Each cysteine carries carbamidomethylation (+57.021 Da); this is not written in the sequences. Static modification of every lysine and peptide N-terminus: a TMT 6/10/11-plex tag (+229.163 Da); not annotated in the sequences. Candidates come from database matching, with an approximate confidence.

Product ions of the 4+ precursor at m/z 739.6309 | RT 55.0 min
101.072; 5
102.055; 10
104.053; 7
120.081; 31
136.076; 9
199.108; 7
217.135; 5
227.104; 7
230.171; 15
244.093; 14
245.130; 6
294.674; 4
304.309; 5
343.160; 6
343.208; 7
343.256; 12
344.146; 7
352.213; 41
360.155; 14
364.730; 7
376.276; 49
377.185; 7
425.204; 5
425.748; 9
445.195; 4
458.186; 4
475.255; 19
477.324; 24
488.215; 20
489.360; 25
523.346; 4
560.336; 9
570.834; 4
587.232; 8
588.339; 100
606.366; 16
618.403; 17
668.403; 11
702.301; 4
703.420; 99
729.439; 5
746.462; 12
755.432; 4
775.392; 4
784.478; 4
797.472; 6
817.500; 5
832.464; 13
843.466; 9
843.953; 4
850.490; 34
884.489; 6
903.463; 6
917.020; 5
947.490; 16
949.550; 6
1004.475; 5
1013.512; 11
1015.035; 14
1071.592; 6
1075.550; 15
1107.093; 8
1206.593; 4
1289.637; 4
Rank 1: NMIPFDQMTIDDLNEVFPETK
Reliability: secure, 99%
Formula: C126[13C]8H209N27[15N]2O41S2 | Calculated mass: 2954.4811 Da | Precursor mass error: +4.5 ppm | Share of listed intensity explained: 71% | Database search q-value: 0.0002 | Protein: ATP synthase peripheral stalk subunit d, mitochondrial (Atp5pd, P31399) | Residues: 124-144 | Species: Rattus norvegicus | Observed mass: 2954.494 Da | Order not shown by the fragments: N1-M2, P4-F5, T9-E15
Fragment annotation:
- 101.072: imm Q
- 102.055: imm E
- 104.053: imm M
- 120.081: imm F
- 199.108: int PE-CO
- 217.135: int PF-CO
- 227.104: int PE
- 230.171: tag ion
- 244.093: int DQ
- 245.130: int PF
- 343.160: int DLN
- 343.208: y4-H2O(2+)
- 344.146: int IDD
- 352.213: y4(2+)
- 360.155: int PFD
- 376.276: y1
- 425.748: y5(2+)
- 445.195: int TIDD
- 458.186: int DDLN
- 475.255: b2
- 477.324: y2
- 488.215: int PFDQ
- 588.339: b3
- 606.366: y3
- 703.420: y4
- 832.464: b5
- 850.490: y5
- 947.490: b6
- 949.550: y6
- 1075.550: b7
- 1206.593: b8
- 1289.637: b9-H2O

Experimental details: Material from Rattus norvegicus was analysed. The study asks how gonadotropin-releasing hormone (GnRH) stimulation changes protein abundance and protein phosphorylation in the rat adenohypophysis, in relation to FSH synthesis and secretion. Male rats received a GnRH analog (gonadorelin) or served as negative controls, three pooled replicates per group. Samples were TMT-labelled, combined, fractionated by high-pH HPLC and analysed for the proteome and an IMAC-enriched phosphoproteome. Recorded for this sample: material: adenohypophysis; multiplexed conditions: negative control and GnRH (gonadorelin) treated. The protease here was trypsin. Instrument = Q Exactive HF; fragmentation = HCD.